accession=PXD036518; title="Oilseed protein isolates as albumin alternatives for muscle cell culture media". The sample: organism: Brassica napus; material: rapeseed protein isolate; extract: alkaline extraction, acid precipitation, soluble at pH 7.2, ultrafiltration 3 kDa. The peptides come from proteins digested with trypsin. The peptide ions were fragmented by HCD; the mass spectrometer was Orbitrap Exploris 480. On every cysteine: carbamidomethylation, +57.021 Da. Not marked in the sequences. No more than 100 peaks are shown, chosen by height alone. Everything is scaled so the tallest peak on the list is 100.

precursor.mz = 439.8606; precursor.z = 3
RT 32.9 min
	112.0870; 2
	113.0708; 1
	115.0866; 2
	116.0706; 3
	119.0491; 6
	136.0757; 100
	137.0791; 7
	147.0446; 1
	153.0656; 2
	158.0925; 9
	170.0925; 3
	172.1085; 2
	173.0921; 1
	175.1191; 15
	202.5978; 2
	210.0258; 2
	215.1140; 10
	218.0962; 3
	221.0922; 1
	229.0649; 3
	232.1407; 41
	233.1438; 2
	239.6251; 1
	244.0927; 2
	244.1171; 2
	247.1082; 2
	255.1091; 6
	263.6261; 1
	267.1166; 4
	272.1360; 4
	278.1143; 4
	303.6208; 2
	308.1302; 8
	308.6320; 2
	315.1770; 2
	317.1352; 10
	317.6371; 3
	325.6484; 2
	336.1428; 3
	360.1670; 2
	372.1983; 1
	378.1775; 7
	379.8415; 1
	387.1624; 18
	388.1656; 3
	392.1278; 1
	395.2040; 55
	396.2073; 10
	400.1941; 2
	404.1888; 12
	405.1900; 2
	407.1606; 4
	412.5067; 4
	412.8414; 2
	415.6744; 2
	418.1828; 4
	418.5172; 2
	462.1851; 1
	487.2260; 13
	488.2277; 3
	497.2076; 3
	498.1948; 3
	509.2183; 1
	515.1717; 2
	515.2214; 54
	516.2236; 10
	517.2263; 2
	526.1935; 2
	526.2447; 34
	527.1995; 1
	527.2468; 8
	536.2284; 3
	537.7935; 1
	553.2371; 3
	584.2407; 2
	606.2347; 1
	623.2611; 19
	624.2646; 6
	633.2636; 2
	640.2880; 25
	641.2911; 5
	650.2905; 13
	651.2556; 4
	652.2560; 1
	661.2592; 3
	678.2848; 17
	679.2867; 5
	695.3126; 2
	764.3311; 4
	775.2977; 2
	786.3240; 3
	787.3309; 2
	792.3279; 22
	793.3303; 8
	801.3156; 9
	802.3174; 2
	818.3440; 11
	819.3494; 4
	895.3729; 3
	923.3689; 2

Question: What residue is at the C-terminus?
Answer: R = arginine.

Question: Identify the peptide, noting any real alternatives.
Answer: DRDQYNMYGR (99%)

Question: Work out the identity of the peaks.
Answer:
| m/z | ion |
|---|---|
| 112.09 | immonium R-NH3 |
| 136.08 | immonium Y |
| 137.08 | immonium Y isotope |
| 158.09 | y1-NH3 |
| 175.12 | y1 |
| 215.11 | y2-NH3 |
| 221.09 | YG internal |
| 232.14 | y2 |
| 233.14 | y2 isotope |
| 244.09 | DQ internal |
| 255.11 | b2-NH3 |
| 263.63 | y4^2+ |
| 272.14 | b2 |
| 278.11 | YN internal |
| 378.18 | y3-NH3 |
| 387.16 | b3 |
| 388.17 | b3 isotope |
| 395.20 | y3 |
| 396.21 | y3 isotope |
| 400.19 | RDQ internal |
| 462.19 | b7^2+ |
| 487.23 | a4 |
| 488.23 | a4 isotope |
| 497.21 | b4-H2O |
| 498.19 | b4-NH3 |
| 509.22 | y4-NH3 |
| 515.22 | b4 |
| 516.22 | b4 isotope |
| 517.23 | b4 2nd isotope |
| 526.24 | y4 |
| 527.25 | y4 isotope |
| 623.26 | y5-NH3 |
| 624.26 | y5-NH3 isotope |
| 640.29 | y5 |
| 641.29 | y5 isotope |
| 650.29 | a5 |
| 661.26 | b5-NH3 |
| 678.28 | b5 |
| 679.29 | b5 isotope |
| 764.33 | a6 |
| 775.30 | b6-NH3 |
| 786.32 | y6-NH3 |
| 787.33 | y6-NH3 isotope |
| 792.33 | b6 |
| 793.33 | b6 isotope |
| 895.37 | a7 |
| 923.37 | b7 |